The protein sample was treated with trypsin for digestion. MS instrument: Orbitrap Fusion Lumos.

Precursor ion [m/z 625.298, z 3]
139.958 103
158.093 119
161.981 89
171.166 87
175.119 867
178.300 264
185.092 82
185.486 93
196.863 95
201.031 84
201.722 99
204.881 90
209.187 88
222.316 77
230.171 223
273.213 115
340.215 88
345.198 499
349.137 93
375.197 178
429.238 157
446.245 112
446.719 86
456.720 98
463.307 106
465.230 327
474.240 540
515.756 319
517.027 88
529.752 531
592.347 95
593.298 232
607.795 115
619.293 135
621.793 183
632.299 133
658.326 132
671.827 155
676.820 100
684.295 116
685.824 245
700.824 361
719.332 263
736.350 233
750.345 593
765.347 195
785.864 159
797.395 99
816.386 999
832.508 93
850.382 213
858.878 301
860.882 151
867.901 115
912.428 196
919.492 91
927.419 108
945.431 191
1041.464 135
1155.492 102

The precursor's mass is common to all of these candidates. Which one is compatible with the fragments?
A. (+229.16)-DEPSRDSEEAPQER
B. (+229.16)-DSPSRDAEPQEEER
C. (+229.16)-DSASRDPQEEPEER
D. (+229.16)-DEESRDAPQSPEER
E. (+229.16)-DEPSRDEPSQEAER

E, i.e. (+229.16)-DEPSRDEPSQEAER.

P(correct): 99%
Annotation: 175.12 [y1 +R], 375.20 [y3 +AE], 632.30 [y5 +QE], 719.33 [y6 +S], 816.39 [y7 +P], 945.43 [y8 +E], 700.82 [y12++], 765.35 [y13++ +E], 345.20 [b1 +(+229.16)-D], 474.24 [b2 +E], 658.33 [b4 +PS], 465.23 [b6++ +RD], 529.75 [b7++ +E], 621.79 [b9++ +PS], 685.82 [b10++ +Q], 750.35 [b11++ +E], 785.86 [b12++ +A], 850.38 [b13++ +E], 158.09 [y1-NH3], 927.42 [y8-H2O], 797.40 [b5-NH3], 912.43 [b6-NH3], 456.72 [b6-NH3++], 1041.46 [b7-NH3], 676.82 [b10-H2O++], 446.25 [a2], 619.29 [p-H2O+++], 185.09 [int PS], 230.17 [cleaved tag]